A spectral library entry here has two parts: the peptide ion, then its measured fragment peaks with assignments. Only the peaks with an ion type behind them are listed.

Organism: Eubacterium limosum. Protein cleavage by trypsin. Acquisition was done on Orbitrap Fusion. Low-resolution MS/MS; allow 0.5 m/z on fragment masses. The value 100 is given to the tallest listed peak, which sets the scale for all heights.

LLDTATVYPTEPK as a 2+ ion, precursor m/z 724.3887
- 244.2 13 [y2]
- 514.3 13 [b5]
- 571.3 35 [y5]
- 572.3 13 [y5+i]
- 615.3 7 [b6]
- 696.3 22 [b7-H2O]
- 714.4 32 [b7]
- 715.7 100 [precursor-H2O²⁺]
- 734.4 64 [y6]
- 735.4 31 [y6+i]
- 833.4 19 [y7]
- 834.5 9 [y7+i]
- 877.4 21 [b8]
- 934.5 22 [y8]
- 1089.6 8 [y10-NH3]
- 1204.8 19 [b11]
- 1205.6 17 [b11+i]
- 1221.6 11 [y11]
Reliability: 0.99

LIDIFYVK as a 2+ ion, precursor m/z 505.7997
- 199.2 25 [a2]
- 227.1 25 [b2]
- 342.2 6 [b3]
- 409.3 4 [y3]
- 427.4 2 [a4]
- 455.2 3 [b4]
- 496.9 4 [precursor-H2O²⁺]
- 556.3 7 [y4]
- 557.3 2 [y4+i]
- 669.5 5 [y5]
- 670.4 3 [y5+i]
- 784.4 100 [y6]
- 785.4 57 [y6+i]
- 864.5 4 [b7]
- 865.6 2 [b7+i]
Reliability: 0.99

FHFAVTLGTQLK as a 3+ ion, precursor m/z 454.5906
- 321.4 9 [y6-H2O²⁺]
- 330.4 11 [y6²⁺]
- 352.3 13 [b6²⁺]
- 372.0 9 [y7-H2O²⁺]
- 380.8 6 [y7²⁺]
- 399.9 23 [b7-H2O²⁺ or y11-H2O³⁺]
- 408.9 47 [b7²⁺]
- 437.4 14 [b8²⁺]
- 448.7 100 [precursor-H2O³⁺]
- 489.3 5 [y4]
- 528.3 10 [y5-H2O]
- 529.2 4 [y5-H2O+i]
- 546.3 40 [y5]
- 547.4 10 [y5+i]
- 552.0 4 [b10²⁺]
- 602.3 7 [b5]
- 603.3 3 [b5+i]
- 659.4 4 [y6]
- 703.4 10 [b6]
- 704.4 4 [b6+i]
Reliability: 0.99

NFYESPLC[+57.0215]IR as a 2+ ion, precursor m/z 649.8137
- 234.2 23 [a2]
- 262.1 24 [b2]
- 425.2 42 [b3]
- 519.4 14 [y8²⁺]
- 554.3 33 [b4]
- 555.3 12 [b4+i]
- 623.3 19 [b5-H2O]
- 658.4 53 [y5]
- 659.3 11 [y5+i]
- 745.5 61 [y6]
- 746.4 21 [y6+i]
- 874.5 64 [y7]
- 875.5 23 [y7+i]
- 1037.6 100 [y8]
- 1038.6 40 [y8+i]
Reliability: 0.99